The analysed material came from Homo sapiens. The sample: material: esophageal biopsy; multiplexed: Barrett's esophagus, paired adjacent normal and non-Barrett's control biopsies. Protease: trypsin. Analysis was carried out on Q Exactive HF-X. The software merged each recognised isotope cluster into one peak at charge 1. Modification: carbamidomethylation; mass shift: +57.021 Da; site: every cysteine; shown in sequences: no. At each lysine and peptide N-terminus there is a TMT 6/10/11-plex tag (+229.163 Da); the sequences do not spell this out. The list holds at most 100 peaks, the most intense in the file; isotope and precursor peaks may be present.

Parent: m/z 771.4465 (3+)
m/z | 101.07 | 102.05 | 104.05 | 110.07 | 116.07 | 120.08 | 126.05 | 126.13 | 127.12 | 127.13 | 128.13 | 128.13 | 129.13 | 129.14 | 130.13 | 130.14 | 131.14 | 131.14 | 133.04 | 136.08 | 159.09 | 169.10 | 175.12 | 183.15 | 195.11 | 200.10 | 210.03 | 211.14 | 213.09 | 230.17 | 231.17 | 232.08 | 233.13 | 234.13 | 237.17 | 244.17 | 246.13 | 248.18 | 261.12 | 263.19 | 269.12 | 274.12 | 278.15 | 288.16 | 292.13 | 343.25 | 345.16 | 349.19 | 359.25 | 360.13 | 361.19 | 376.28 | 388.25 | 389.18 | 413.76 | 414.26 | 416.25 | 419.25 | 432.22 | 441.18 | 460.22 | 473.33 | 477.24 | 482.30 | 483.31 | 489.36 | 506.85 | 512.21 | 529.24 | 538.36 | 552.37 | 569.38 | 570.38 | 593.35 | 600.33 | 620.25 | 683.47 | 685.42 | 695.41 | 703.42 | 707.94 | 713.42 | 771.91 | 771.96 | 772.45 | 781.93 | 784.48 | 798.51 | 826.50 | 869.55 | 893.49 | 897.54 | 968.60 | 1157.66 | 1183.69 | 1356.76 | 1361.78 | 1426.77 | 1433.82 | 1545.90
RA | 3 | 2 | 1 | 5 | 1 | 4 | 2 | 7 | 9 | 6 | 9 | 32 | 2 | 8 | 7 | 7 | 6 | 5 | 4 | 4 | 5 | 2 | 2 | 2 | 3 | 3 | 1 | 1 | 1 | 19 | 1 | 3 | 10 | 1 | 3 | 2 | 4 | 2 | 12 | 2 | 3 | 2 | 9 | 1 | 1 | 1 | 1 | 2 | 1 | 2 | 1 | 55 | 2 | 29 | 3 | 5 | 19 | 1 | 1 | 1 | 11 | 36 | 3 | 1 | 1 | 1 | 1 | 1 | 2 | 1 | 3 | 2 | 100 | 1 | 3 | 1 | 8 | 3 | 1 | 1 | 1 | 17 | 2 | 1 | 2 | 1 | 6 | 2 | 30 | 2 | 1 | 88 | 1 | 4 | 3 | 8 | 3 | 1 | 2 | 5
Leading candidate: WPSLLAPYQACLIPPK
Posterior probability: 0.99
Molecular formula: C105[13C]8H176N22[15N]2O25S
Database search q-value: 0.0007
Species: Homo sapiens
Neutral mass: 2311.318 Da
Identified fragments:
immonium Q	101.07
reporter	126.13
reporter	127.12
reporter	127.13
reporter	128.13
reporter	128.13
reporter	129.13
reporter	129.14
reporter	130.13
reporter	130.14
reporter	131.14
reporter	131.14
immonium C(cam)	133.04
immonium Y	136.08
immonium W	159.09
int(AP)	169.10
int(IP-CO)	183.15
int(PP)	195.11
int(QA)	200.10
int(IP)	211.14
tag ion	230.17
tag ion iso1	231.17
int(AC)	232.08
int(PY-CO)	233.13
int(PY-CO) iso1	234.13
y(2)++	237.17
int(CL-CO)	246.13
int(PY)	261.12
int(CL)	274.12
int(YQ)	292.13
int(ACL)	345.16
y(1)-NH3	359.25
int(QAC)	360.13
y(1)	376.28
a(1)	388.25
int(PYQ)	389.18
b(1)	416.25
int(APYQ)	460.22
y(2)	473.33
int(PSLLA)	482.30
y(3)-H2O	552.37
y(3)	570.38
b(3)	600.33
int(PYQAC)	620.25
y(4)	683.47
a(4)	685.42
b(4)-H2O	695.41
b(4)	713.42
a(5)	798.51
b(5)	826.50
a(6)	869.55
b(6)	897.54
b(8)	1157.66
b(10)	1356.76